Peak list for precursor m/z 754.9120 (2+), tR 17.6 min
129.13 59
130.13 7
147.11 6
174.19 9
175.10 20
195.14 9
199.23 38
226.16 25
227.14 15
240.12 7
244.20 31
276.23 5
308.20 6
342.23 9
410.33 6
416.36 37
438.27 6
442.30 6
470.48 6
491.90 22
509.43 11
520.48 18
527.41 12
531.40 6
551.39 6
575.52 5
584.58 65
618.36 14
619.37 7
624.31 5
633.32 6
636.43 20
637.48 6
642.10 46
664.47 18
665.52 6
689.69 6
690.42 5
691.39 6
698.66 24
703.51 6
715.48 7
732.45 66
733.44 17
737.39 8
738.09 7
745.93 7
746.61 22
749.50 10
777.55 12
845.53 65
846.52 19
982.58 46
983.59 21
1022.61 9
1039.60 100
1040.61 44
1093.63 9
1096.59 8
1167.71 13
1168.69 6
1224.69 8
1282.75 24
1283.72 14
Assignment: LIDKGHINSDQIR 0.99
Molecular formula: C64H109N21O21
Calculated mass: 1507.8107 Da
Backbone bonds with an ion: 11 of 12
Order not shown by the fragments: Q11-I12
Marked peaks:
m/z 1039.60: y9
m/z 732.45: y6
m/z 845.53: y7
m/z 584.58: y10(2+)
m/z 982.58: y8
m/z 642.10: y11(2+)
m/z 1040.61: y9 M+1
m/z 199.23: a2
m/z 416.36: y3
m/z 698.66: y12(2+)
m/z 1282.75: y11
m/z 491.90: y8(2+)
m/z 983.59: y8 M+1
m/z 175.10: y1
m/z 636.43: a6
m/z 846.52: y7 M+1
m/z 520.48: y9(2+)
m/z 664.47: b6
m/z 733.44: y6 M+1
m/z 1283.72: y11 M+1
m/z 618.36: y5
m/z 1167.71: y10
m/z 777.55: b7
m/z 527.41: b5
m/z 509.43: b5-H2O
m/z 749.50: a7
m/z 342.23: b3
m/z 1022.61: y9-NH3
m/z 1093.63: b10
m/z 715.48: y6-NH3
m/z 745.93: precursor-H2O(2+)
m/z 619.37: y5 M+1
m/z 531.40: y4
m/z 1168.69: y10 M+1
m/z 442.30: a4
m/z 665.52: b6 M+1
m/z 470.48: b4
m/z 575.52: y10-H2O(2+)

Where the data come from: Taxonomy: Exaiptasia diaphana. Sample conditions: material: host tissue fraction (symbionts removed). The proteins had been digested by trypsin. The peptide ions were fragmented by HCD; the mass spectrometer was Orbitrap Fusion Lumos. Fragment tolerance: 0.5 m/z.